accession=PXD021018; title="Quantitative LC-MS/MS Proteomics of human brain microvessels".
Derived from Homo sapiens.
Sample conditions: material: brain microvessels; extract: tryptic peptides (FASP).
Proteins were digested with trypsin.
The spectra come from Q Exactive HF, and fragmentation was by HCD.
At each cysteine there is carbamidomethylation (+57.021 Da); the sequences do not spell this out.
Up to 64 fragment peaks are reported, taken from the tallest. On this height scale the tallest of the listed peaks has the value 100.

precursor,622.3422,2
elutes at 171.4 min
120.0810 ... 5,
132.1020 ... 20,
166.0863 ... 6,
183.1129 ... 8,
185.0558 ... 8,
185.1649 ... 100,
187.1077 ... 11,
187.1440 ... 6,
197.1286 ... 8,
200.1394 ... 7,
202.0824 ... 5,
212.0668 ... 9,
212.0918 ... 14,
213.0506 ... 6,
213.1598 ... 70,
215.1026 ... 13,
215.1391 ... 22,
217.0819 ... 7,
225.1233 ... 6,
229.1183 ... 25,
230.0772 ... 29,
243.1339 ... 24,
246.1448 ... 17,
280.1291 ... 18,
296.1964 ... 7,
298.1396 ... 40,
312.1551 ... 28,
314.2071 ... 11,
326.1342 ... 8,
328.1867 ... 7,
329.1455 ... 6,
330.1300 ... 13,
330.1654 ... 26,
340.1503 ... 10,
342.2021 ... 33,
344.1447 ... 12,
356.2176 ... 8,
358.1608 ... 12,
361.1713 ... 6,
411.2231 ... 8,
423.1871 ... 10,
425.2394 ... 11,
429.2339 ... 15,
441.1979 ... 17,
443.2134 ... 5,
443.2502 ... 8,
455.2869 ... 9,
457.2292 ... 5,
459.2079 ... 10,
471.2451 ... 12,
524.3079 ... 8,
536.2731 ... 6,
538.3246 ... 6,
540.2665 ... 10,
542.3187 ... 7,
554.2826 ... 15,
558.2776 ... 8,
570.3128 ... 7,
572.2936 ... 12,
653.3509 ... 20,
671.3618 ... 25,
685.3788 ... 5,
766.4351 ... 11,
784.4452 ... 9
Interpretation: VLELDTLVDNL (near certain, 99%)
Monoisotopic mass: 1242.6707 Da; Precursor mass error: -0.7 ppm; Matched intensity: 71%; Bond coverage: 9 of 10; Species: Homo sapiens; Order not fixed by the main ion series: V1-L2
Fragment assignments:
  132.1020 y1+
  185.1649 a2+
  187.1077 int VD-CO
  187.1440 int TL-CO
  197.1286 int TL-H2O
  202.0824 int DN-CO
  213.1598 b2+
  215.1026 int VD
  215.1391 int TL
  217.0819 int DT
  225.1233 int LE-H2O
  229.1183 y2-NH3+
  230.0772 int DN
  243.1339 int LE
  246.1448 y2+
  312.1551 int LDT-H2O
  314.2071 a3+
  328.1867 int LVD
  329.1455 int VDN
  330.1654 int LDT
  340.1503 int ELD-H2O
  342.2021 b3+
  344.1447 y3-NH3+
  356.2176 int LEL
  358.1608 int ELD
  361.1713 y3+
  429.2339 int DTLV
  443.2134 y4-NH3+
  443.2502 int LDTL
  455.2869 b4+
  459.2079 int ELDT
  471.2451 int LELD
  542.3187 a5+
  570.3128 b5+
  653.3509 b6-H2O+
  671.3618 b6+
  766.4351 b7-H2O+
  784.4452 b7+